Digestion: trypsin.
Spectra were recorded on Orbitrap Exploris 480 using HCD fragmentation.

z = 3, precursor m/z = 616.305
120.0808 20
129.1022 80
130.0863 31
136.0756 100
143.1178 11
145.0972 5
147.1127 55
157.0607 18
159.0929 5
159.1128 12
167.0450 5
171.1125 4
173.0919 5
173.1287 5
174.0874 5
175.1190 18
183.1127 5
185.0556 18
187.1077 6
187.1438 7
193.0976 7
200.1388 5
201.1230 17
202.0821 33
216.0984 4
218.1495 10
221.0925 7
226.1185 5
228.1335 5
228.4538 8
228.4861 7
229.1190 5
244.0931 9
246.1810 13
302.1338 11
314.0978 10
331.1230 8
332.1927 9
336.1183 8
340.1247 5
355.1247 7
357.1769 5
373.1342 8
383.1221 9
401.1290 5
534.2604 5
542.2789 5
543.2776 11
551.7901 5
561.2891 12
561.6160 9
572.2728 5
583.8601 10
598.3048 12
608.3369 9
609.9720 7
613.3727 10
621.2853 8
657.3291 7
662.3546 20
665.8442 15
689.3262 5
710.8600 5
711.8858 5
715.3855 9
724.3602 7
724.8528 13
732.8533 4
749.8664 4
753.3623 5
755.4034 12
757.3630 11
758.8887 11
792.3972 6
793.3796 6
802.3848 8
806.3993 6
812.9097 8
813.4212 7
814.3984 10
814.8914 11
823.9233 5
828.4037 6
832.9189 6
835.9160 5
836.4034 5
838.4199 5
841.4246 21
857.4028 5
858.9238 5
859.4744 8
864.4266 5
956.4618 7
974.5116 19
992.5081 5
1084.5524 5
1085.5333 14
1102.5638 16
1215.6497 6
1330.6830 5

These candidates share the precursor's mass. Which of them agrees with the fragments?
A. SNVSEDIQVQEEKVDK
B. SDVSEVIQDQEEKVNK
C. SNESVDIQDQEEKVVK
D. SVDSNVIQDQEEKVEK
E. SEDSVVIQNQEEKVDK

(C)

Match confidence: very high
Interpreted peaks: 129.1022 y1-H2O+, 130.0863 y1-NH3+, 147.1127 y1+, 173.1287 y3++, 174.0874 a2+, 185.0556 b2-NH3+, 202.0821 b2+, 246.1810 y2+, 302.1338 int SVD, 314.0978 b3-NH3+, 331.1230 b3+, 355.1247 int DQE-H2O, 357.1769 int DIQ, 373.1342 int DQE, 401.1290 b4-NH3+, 543.2776 y9-NH3++, 551.7901 y9++, 608.3369 y10++, 657.3291 y11-NH3++, 665.8442 y11++, 715.3855 y12++, 758.8887 y13++, 814.3984 y14-H2O++, 814.8914 y14-NH3++, 859.4744 y7+, 974.5116 y8+, 1084.5524 y9-H2O+, 1085.5333 y9-NH3+, 1102.5638 y9+, 1215.6497 y10+, 1330.6830 y11+